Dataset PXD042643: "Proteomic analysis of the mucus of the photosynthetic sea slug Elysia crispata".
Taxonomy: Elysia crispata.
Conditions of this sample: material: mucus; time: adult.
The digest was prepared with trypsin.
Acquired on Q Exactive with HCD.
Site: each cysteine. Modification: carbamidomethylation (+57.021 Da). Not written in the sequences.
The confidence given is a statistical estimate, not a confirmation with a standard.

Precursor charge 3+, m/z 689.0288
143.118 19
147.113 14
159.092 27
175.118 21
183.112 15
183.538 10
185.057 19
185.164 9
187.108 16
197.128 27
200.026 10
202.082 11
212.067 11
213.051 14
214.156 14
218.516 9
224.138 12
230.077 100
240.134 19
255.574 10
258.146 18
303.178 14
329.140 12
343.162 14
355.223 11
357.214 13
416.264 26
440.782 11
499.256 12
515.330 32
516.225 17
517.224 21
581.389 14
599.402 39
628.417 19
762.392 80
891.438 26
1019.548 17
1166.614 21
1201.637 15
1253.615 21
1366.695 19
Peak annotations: y1 = 175.118; y7 = 762.392; y8 = 891.438; y10 = 1166.614; y11 = 1253.615; y12 = 1366.695; b2 = 230.077; b3 = 343.162; b2-H2O = 212.067; b2-NH3 = 213.051; a2 = 202.082; internal ASV-H2O = 240.134; internal ASV = 258.146; internal ASVV = 357.214
Putative IDs:
#1 DNIASVVISFKEPFGTQGR: fairly high, 90%
Molecular formula: C92H145N25O29; Precursor error: +0.3 ppm; Explained intensity: 45%; Cleavages seen: 8 of 18; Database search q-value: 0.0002; Source protein: Glucose-6-phosphate 1-dehydrogenase (RRG08_021411, A0AAE1A654); Protein's organism: Elysia crispata